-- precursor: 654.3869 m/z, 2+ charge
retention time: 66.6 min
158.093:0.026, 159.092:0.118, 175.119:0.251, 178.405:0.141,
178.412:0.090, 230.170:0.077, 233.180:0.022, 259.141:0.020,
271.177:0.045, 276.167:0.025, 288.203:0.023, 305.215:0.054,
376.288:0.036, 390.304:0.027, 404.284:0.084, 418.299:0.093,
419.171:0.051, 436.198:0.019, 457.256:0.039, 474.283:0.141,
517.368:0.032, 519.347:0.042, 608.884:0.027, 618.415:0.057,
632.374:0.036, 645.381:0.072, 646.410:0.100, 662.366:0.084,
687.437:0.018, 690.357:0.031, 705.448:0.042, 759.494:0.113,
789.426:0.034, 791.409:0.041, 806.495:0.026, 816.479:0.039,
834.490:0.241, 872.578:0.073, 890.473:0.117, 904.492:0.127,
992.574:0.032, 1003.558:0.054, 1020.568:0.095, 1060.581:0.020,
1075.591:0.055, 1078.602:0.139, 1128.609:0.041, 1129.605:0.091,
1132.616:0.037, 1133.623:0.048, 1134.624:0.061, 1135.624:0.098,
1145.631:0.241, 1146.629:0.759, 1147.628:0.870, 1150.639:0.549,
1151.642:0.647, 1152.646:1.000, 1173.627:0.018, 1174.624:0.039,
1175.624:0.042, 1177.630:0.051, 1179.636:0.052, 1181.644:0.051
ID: (+304.21)-VLELIC(+57.02)TR [confident, 98%]
Mods: a TMTpro tag on the N-terminus and carbamidomethylation on C6
Chemical formula: C51[13C]7H103N13[15N]2O16S
Monoisotopic mass: 1306.7603 Da
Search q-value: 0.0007
Source protein: E3 ubiquitin-protein ligase HECTD1 (HECTD1, Q9ULT8)
Position in protein: 126-133
Species: Homo sapiens
Explained peaks:
y(1)-NH3	158.09
y(1)	175.12
y(2)-NH3	259.14
y(2)	276.17
whole tag	305.22
a(1)	376.29
b(1)	404.28
y(3)-NH3	419.17
y(3)	436.20
b(2)	517.37
a(3)	618.42
precursor-H2O^2	645.38
b(3)	646.41
y(5)	662.37
b(4)	759.49
y(6)	791.41
b(5)	872.58
y(7)	904.49
Further peaks fit a co-eluting peptide: (+304.21)-LTVSEWLR (2+), giving y(2) 288.20, y(3) 474.28, b(2) 519.35, y(5) 690.36, b(4) 705.45, y(6) 789.43, b(5) 834.49, y(7) 890.47, b(6) 1020.57

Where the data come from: Species: Homo sapiens. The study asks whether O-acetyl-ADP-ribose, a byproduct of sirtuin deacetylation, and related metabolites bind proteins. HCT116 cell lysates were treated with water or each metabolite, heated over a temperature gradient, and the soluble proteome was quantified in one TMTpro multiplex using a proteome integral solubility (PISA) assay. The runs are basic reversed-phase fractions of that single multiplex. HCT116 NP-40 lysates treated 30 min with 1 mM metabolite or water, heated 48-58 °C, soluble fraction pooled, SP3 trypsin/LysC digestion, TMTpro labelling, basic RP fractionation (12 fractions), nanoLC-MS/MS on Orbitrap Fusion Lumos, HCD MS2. Sample conditions: strain: HCT116; material: cell lysate; extract: soluble fraction after 48-58 °C heat gradient; multiplexed treatments: water control, O-acetyl-ADP-ribose, ADP-ribose, nicotinamide, NAD, AMP (1 mM each). Peptides were produced with trypsin as the protease. How were the spectra acquired? On Orbitrap Fusion Lumos, using HCD.